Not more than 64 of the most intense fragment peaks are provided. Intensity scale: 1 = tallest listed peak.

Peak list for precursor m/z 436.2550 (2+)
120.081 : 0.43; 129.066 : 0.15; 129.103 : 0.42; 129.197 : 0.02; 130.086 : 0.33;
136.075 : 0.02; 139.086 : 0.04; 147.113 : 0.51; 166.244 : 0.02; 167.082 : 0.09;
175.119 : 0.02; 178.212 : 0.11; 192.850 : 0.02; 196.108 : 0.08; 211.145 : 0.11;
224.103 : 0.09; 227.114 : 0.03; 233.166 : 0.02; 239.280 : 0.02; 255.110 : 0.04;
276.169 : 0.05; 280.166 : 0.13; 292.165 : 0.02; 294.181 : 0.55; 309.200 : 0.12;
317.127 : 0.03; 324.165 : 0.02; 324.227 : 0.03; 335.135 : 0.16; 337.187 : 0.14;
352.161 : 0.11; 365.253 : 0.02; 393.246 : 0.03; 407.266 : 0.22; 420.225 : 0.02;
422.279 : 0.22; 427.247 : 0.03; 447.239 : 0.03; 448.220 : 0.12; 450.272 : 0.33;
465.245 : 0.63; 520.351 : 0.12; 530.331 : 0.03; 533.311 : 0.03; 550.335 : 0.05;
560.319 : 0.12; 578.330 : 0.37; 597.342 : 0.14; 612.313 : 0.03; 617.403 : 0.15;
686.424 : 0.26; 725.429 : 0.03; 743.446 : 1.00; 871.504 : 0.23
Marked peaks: {"147.11": "y1", "294.18": "y2", "407.27": "y3", "520.35": "y4", "617.40": "y5", "686.42": "y6", "743.45": "y7", "129.07": "b2", "255.11": "b4", "352.16": "b5", "465.25": "b6", "578.33": "b7", "129.10": "y1-H2O", "130.09": "y1-NH3", "276.17": "y2-H2O", "725.43": "y7-H2O", "447.24": "b6-H2O", "560.32": "b7-H2O", "227.11": "a4", "324.17": "a5", "550.34": "a7", "427.25": "prec-H2O 2+", "871.50": "prec", "139.09": "int. S[Dehydrated]P-CO", "167.08": "int. S[Dehydrated]P", "211.15": "int. PL", "224.10": "int. GS[Dehydrated]P", "280.17": "int. S[Dehydrated]PL", "324.23": "int. PLI", "337.19": "int. GS[Dehydrated]PL", "120.08": "imm. F"}
First choice: GAGS[Dehydrated]PLIFK (fairly confident)
Formula: C42H66N10O10; Calculated monoisotopic mass: 870.4963 Da; Precursor mass error: -1.0 ppm; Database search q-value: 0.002; From protein: Uncharacterized protein LOC113499552 (LOC113499552, A0A7E5W5V6); Precursor neutral mass: 870.495 Da; Residues whose order the peaks leave open: G1-A2

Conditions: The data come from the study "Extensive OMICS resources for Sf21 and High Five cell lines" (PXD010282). Species in the dataset: Spodoptera frugiperda and Trichoplusia ni. Sample details: strain: High Five; material: cells; extract: tryptic peptides, high pH reversed-phase prefractionated; method: MaxQuant Andromeda peak list, HCD FTMS. The peptides come from proteins digested with trypsin. Peaks come from MaxQuant's processed lists, in which most multiply charged fragments are given as 1+.